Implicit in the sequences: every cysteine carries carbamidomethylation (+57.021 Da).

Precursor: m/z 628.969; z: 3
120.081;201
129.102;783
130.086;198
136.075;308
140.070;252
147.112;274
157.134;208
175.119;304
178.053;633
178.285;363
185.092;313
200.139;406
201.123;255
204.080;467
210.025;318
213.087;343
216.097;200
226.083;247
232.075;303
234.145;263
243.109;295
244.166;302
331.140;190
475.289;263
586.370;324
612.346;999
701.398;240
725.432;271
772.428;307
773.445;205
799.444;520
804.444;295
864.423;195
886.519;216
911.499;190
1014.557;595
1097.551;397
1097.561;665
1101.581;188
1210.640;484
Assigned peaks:
y1 +K	147.112
y2 +S	234.145
y4 +QL	475.289
y5 +H	612.346
y6 +I	725.432
y8 +DA	911.499
y10 +GE	1097.561
y11 +L	1210.640
y1-H2O	129.102
y1-NH3	130.086
b2-H2O	213.087
Best match: ETNNTDLGEDAIHQLSK
Confidence: 99%
Could also be: none close
Molecular formula: C77H125N23O32; Share of listed intensity explained: 34%; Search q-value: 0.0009; Source protein: WD repeat-containing protein 75 second beta-propeller domain-containing protein (Wdr75, Q3TI30); Position in protein: 793-809; Neutral mass: 1883.885 Da

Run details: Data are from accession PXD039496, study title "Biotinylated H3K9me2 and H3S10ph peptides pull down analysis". Sample organism: Mus musculus. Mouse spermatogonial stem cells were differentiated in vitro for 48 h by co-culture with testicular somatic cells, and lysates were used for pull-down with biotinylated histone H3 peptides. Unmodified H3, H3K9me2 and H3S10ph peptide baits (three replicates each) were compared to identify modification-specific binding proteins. Recorded for this sample: strain: EGFP-SSC cell line; material: spermatogonial stem cell lysate; treatment: H3S10ph peptide bait; time: 48 h differentiation co-culture; extract: biotin-streptavidin peptide pull-down, on-bead digest. Cleaved with trypsin. Mass spectrometer: Orbitrap Fusion Lumos. Processing: isotope clusters collapsed and converted to charge 1; other peaks left as measured.